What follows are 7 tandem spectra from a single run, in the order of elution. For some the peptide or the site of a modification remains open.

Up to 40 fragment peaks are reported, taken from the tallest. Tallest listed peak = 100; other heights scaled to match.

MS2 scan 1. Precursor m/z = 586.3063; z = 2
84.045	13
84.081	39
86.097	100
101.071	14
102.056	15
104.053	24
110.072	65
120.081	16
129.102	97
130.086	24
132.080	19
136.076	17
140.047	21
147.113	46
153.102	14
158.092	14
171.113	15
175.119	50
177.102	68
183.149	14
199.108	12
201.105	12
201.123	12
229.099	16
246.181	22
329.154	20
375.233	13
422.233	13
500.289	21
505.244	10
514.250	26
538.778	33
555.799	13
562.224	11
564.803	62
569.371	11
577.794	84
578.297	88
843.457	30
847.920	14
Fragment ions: 175.12: y1 | 375.23: y3 | 843.46: y7 | 422.23: y7(2+) | 500.29: y8(2+) | 329.15: b2 | 158.09: y1-NH3 | 577.79: precursor-NH3(2+) | 84.05: immonium E-H2O | 86.10: immonium L/I | 102.06: immonium E | 578.30: precursor-NH3(2+)+i
Suggested sequence: (carb)-ERPIEESLR, 0.45
Measured neutral mass: 1170.598 Da

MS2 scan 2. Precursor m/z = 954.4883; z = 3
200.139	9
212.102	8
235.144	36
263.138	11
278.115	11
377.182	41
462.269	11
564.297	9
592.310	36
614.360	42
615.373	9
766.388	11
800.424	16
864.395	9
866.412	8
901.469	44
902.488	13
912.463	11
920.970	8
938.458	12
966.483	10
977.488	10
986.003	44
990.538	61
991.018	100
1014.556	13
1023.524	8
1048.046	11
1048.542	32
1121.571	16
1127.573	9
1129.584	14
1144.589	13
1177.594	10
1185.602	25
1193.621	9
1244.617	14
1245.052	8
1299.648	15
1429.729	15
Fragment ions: 614.36: y5 | 800.42: y7 | 901.47: y8 | 1014.56: y9 | 1129.58: y10 | 1244.62: y11 | 1429.73: y13 | 990.54: y18(2+) | 1048.05: y19(2+) | 1121.57: y20(2+) | 1299.65: y23(2+) | 263.14: b2 | 377.18: b3 | 766.39: b6 | 1177.59: y21-NH3(2+) | 1185.60: b10-H2O | 235.14: a2 | 278.12: int. YN | 1048.54: y19(2+)+i
Suggested sequence: VYNLEFN(deam)PPKVEGKDDITGEPLTQR as its M+1 isotope, 0.80 / VYNLEFNPPKVEGKDDITGEPLTQR as its M+2 isotope, 0.10
Source protein: GTP:AMP phosphotransferase, mitochondrial (NEMVEDRAFT_v1g184404, A7S170); Protein's organism: Nematostella vectensis; Measured neutral mass: 2860.443 Da (M+1 peak)

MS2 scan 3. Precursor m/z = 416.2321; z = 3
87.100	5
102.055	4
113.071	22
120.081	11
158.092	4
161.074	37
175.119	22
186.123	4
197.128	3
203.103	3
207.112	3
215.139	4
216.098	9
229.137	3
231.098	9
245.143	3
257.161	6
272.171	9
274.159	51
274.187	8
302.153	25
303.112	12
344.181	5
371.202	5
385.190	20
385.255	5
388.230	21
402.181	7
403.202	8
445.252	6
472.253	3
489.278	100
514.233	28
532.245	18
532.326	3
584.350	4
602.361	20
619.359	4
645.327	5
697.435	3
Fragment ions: 175.12: y1 | 274.19: y2 | 388.23: y3 | 489.28: y4 | 245.14: y4(2+) | 602.36: y5 | 302.15: b2 | 403.20: b3 | 532.25: b4 | 645.33: b5 | 158.09: y1-NH3 | 257.16: y2-NH3 | 371.20: y3-NH3 | 472.25: y4-NH3 | 584.35: y5-H2O | 697.44: y6-H2O | 385.19: b3-H2O | 514.23: b4-H2O | 161.07: a1 | 274.16: a2 | 197.13: int. IT-H2O | 203.10: int. TE-CO | 215.14: int. IT | 216.10: int. TN | 231.10: int. TE | 344.18: int. ITE | 102.06: immonium E
Suggested sequence: (cam)-MITEIITNVR, 0.70
Measured neutral mass: 1245.674 Da

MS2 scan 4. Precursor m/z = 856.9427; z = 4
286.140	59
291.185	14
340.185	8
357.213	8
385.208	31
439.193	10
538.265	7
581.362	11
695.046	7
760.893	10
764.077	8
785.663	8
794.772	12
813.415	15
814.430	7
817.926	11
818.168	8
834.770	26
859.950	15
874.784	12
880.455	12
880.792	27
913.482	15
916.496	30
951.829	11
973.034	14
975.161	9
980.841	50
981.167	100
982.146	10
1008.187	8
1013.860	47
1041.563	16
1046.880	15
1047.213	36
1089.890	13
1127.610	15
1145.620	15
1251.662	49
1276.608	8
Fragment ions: 581.36: y4 | 291.19: y4(2+) | 859.95: y14(2+) | 916.50: y15(2+) | 973.03: y16(2+) | 1041.56: y17(2+) | 1145.62: y19(2+) | 764.08: y19(3+) | 1251.66: y21(2+) | 834.77: y21(3+) | 880.46: y22(3+) | 913.48: y23(3+) | 951.83: y24(3+) | 980.84: y25(3+) | 1013.86: y26(3+) | 1046.88: y27(3+) | 1089.89: y28(3+) | 286.14: b3 | 385.21: b4 | 340.19: y5-NH3(2+) | 357.21: a4 | 439.19: int. SDVH | 880.79: y22(3+)+i | 981.17: y25(3+)+i | 1047.21: y27(3+)+i
Suggested sequence: GVEVVSDVHPDHAHILSYQALEFLADLHRR as its M+1 isotope, 0.90
Mods: none; Monoisotopic mass: 3422.7484 Da; Source protein: Malate synthase (NEMVEDRAFT_v1g160432, A7RM90); Protein's organism: Nematostella vectensis; Measured neutral mass: 3423.742 Da (M+1 peak)

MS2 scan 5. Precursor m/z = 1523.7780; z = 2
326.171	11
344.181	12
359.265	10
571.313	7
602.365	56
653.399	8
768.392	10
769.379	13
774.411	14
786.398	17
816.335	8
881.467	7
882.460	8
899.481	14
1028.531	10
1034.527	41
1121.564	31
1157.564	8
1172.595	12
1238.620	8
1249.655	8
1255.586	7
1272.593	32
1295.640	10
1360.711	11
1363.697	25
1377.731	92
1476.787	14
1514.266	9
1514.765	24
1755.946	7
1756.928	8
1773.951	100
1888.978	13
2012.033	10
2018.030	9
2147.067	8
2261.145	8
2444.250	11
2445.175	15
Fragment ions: 359.27: y3 | 602.37: y5 | 774.41: y7 | 1034.53: y9 | 1121.56: y10 | 1249.66: y11 | 1363.70: y12 | 1476.79: y13 | 1773.95: y16 | 1888.98: y17 | 2018.03: y18 | 2147.07: y19 | 344.18: b3 | 571.31: b5 | 786.40: b7 | 899.48: b8 | 1028.53: b9 | 1157.56: b10 | 1272.59: b11 | 2012.03: b18 | 1755.95: y16-H2O | 1756.93: y16-NH3 | 326.17: b3-H2O | 768.39: b7-H2O | 769.38: b7-NH3 | 881.47: b8-H2O | 882.46: b8-NH3 | 1514.27: precursor-H2O(2+) | 1514.77: precursor-NH3(2+) | 653.40: int. PSLINK
Suggested sequence: ITEINSQLEEDPSLINKSPYGDGWIVK as its M+1 isotope, 0.99
Mods: none; Monoisotopic mass: 3044.5342 Da; Source protein: Glycine cleavage system H protein (NEMVEDRAFT_v1g81576, A7RHF2); Protein's organism: Nematostella vectensis; Measured neutral mass: 3045.541 Da (M+1 peak)

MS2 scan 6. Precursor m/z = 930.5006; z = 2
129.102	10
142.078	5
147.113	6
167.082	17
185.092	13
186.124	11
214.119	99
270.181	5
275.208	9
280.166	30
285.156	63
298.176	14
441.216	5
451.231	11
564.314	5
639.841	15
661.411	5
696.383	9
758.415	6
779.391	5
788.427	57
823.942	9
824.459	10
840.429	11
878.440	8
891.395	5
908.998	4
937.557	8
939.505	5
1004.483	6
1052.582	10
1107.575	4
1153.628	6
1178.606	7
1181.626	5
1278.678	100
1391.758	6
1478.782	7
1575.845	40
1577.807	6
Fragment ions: 147.11: y1 | 275.21: y2 | 661.41: y5 | 937.56: y7 | 1052.58: y8 | 1181.63: y9 | 1278.68: y10 | 639.84: y10(2+) | 1391.76: y11 | 696.38: y11(2+) | 1478.78: y12 | 1575.85: y13 | 788.43: y13(2+) | 823.94: y14(2+) | 214.12: b2 | 285.16: b3 | 129.10: y1-H2O | 451.23: b5-H2O | 564.31: b6-H2O | 186.12: a2 | 167.08: int. PS-H2O | 185.09: int. PS | 280.17: int. PSL-H2O | 298.18: int. PSL
Suggested sequence: (carb)-GLAPSLPEDLYC(cam)LIKK, 0.85
Mods: carbamylation on the N-terminus and carbamidomethylation on C12; Monoisotopic mass: 1858.9863 Da; Source protein: Small ribosomal subunit protein uS15 (NEMVEDRAFT_v1g235818, A7SQP1); Protein's organism: Nematostella vectensis; Measured neutral mass: 1858.987 Da

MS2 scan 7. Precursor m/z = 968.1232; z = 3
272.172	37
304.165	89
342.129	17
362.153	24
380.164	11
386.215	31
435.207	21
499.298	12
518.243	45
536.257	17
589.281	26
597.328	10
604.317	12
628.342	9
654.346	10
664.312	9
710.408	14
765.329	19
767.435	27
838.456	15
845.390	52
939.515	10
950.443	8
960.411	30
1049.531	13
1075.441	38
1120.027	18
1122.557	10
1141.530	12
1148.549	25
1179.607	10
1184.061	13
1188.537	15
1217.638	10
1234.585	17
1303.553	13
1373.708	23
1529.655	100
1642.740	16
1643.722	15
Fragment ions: 272.17: y2 | 386.22: y3 | 499.30: y4 | 628.34: y5 | 845.39: y7 | 960.41: y8 | 1075.44: y9 | 1188.54: y10 | 1303.55: y11 | 1529.66: y13 | 765.33: y13(2+) | 1642.74: y14 | 950.44: y16(2+) | 1120.03: y19(2+) | 1148.55: y20(2+) | 1184.06: y21(2+) | 1234.59: y22(2+) | 304.17: b2 | 435.21: b3 | 536.26: b4 | 664.31: b6 | 1373.71: b12 | 518.24: b4-H2O | 589.28: b5-H2O | 342.13: int. PED | 362.15: int. FMT-H2O | 380.16: int. FMT | 597.33: int. PLEEK | 710.41: int. PLEEKL
Suggested sequence: (carb)-LFMTAGPLEEKLPEDIDDGC(cam)EINPR, 0.90
Mods: carbamylation on the N-terminus and carbamidomethylation on C20; Monoisotopic mass: 2901.3525 Da; Measured neutral mass: 2901.348 Da

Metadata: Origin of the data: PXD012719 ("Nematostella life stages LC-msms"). In terms of species, the sample is from Nematostella vectensis. The protease here was trypsin. Recorded with HCD fragmentation (instrument: Q Exactive).